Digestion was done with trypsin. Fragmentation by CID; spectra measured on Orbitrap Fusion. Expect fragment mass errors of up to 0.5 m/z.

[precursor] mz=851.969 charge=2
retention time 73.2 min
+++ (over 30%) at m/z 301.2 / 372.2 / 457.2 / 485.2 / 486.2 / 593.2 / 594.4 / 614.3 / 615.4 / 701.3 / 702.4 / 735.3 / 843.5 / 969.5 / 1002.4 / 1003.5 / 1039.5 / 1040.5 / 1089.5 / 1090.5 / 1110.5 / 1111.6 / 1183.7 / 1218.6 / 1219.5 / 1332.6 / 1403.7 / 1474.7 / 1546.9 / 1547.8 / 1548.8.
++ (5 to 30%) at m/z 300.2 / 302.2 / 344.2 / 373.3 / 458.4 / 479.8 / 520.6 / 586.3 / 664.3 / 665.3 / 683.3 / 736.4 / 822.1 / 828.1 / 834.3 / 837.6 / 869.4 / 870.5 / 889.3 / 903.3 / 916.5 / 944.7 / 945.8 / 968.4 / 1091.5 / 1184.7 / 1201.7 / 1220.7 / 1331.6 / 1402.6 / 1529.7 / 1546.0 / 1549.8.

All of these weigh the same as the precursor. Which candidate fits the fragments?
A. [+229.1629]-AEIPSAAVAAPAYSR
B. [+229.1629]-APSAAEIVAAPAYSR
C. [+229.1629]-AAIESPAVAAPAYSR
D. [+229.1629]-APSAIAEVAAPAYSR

Option C: [+229.1629]-AAIESPAVAAPAYSR. Count the b and y ions that match: 11 for A, 13 for B, 19 for C and 13 for D.

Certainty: 0.99
Peak annotations: 1002.4 -> y10, 614.3 -> b4, 485.2 -> b3, 372.2 -> b2, 593.2 -> y5, 1089.5 -> y11, 701.3 -> b5, 1218.6 -> y12, 1110.5 -> b10, 735.3 -> y7, 301.2 -> b1, 1039.5 -> b9, 594.4 -> y5 M+1, 457.2 -> a3, 968.4 -> b8, 834.3 -> y8, 1331.6 -> y13, 1402.6 -> y14, 344.2 -> a2, 683.3 -> b5-H2O, 664.3 -> y6, 736.4 -> y7 M+1, 586.3 -> a4, 373.3 -> b2 M+1, 869.4 -> b7